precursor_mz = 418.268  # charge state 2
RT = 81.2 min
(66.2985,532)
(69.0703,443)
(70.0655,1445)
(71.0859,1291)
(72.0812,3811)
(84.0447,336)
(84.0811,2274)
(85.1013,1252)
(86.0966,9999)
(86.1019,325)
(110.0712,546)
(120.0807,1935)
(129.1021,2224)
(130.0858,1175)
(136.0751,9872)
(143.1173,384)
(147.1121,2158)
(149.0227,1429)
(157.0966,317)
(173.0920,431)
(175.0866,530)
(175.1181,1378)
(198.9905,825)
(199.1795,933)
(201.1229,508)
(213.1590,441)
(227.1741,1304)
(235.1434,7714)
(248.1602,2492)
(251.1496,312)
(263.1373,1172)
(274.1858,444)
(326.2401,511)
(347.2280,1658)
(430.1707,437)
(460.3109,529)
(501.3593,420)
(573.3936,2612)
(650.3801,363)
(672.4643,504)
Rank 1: YVLIVTK (confident, 99%)
Monoisotopic mass: 834.5215 Da
Protein match: Regulator of Ty1 transposition protein 107 (RTT107, P38850)
Protein positions: 1012-1018
Species: Saccharomyces cerevisiae
Precursor neutral mass: 834.521 Da
Residues the ladder does not order: none
Annotation: 72.08 is V immonium; 84.08 is K-17 immonium; 86.10 is L/I immonium; 129.10 is y1-18; 130.09 is y1-17; 136.08 is Y immonium; 147.11 is y1; 199.18 is internal LI-28; 201.12 is internal VT; 213.16 is internal VL; 227.17 is internal LI; 235.14 is a2; 248.16 is y2; 263.14 is b2; 326.24 is internal VLI; 347.23 is y3; 460.31 is y4; 573.39 is y5; 672.46 is y6

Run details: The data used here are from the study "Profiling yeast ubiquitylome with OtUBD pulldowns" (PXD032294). Sample from Saccharomyces cerevisiae. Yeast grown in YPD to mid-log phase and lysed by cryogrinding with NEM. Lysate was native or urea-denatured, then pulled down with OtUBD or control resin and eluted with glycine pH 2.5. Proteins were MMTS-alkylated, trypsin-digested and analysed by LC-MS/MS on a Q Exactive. Sample details: material: whole cell lysate, affinity pulldown eluate; medium: YPD; time: mid-exponential phase. The enzyme used for digestion was trypsin. MS instrument: Q Exactive.